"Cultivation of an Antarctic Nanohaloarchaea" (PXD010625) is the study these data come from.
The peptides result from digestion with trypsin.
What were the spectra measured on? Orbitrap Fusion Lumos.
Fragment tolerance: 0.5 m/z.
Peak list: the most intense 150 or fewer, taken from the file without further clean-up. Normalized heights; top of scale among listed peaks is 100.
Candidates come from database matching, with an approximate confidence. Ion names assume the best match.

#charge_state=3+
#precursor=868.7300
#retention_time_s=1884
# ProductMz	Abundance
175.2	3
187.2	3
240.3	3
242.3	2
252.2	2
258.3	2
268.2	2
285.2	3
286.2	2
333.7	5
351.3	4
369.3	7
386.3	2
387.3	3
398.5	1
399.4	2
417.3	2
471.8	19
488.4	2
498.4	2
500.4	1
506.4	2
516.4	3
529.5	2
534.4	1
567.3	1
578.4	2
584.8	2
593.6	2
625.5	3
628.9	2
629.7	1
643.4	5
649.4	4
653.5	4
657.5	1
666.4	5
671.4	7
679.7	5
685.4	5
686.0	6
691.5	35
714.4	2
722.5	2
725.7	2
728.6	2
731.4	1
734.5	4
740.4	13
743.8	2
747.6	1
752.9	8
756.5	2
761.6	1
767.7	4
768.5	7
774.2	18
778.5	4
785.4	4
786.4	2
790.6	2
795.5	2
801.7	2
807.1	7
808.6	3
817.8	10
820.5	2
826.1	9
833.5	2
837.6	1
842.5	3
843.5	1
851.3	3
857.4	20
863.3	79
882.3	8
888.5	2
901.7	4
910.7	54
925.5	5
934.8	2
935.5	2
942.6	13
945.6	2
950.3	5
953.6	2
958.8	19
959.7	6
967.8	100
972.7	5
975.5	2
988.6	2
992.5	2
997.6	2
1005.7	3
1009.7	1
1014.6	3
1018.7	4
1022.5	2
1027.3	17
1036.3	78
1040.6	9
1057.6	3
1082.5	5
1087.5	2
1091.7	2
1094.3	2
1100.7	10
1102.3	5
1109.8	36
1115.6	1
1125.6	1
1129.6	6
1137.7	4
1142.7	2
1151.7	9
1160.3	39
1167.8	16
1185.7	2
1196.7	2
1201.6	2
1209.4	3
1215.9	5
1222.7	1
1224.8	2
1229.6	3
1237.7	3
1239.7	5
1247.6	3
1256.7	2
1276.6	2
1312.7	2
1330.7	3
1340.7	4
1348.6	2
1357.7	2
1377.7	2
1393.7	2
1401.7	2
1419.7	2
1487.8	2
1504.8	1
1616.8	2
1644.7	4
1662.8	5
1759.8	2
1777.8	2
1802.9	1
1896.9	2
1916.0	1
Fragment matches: y1 +R = 175.2 | y5 = 666.4 | y6 +E = 795.5 | y7 +F = 942.6 | y7²⁺ = 471.8 | y8 +D = 1057.6 | y9 +Q = 1185.7 | y12²⁺ +FTA = 752.9 | y13²⁺ +E = 817.8 | y14²⁺ +E = 882.3 | y15²⁺ +G = 910.7 | y16²⁺ +N = 967.8 | y17²⁺ +H = 1036.3 | y17³⁺ = 691.5 | y18²⁺ +F = 1109.8 | y18³⁺ = 740.4 | y19²⁺ +T = 1160.3 | y21³⁺ +GV = 826.1 | b2 +EG = 187.2 | b4 +VT = 387.3 | b6 +FH = 671.4 | b7 +N = 785.4 | b8 +G = 842.5 | b11 +EEF = 1247.6 | b12 +T = 1348.6 | b15 +AQD = 1662.8 | b18²⁺ +FEA = 1005.7 | b20²⁺ +TY = 1137.7 | y5-NH3 = 649.4 | y7-NH3 = 925.5 | y8-NH3 = 1040.6 | y10-NH3 = 1239.7 | b10-H2O = 1082.5 | b15-H2O = 1644.7 | a3 = 258.3 | b14²⁺ or y19³⁺ = 774.2 | y16-H2O²⁺ or y16-NH3²⁺ = 958.8 | y17-H2O²⁺ or y17-NH3²⁺ = 1027.3 | y18-H2O²⁺ or b10 = 1100.7 | b7 13C = 786.4 | b8 13C = 843.5
Top hit: EGVTFHNGEEFTAQDFEATYRR - firm
Mods: none
Formula: C114H162N32O39
Calculated monoisotopic mass: 2603.1677 Da
Precursor mass error: +0.2 ppm
Backbone bonds with an ion: 20 of 21
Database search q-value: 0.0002
Measured neutral mass: 2603.168 Da
Residues the ladder does not order: T19-Y20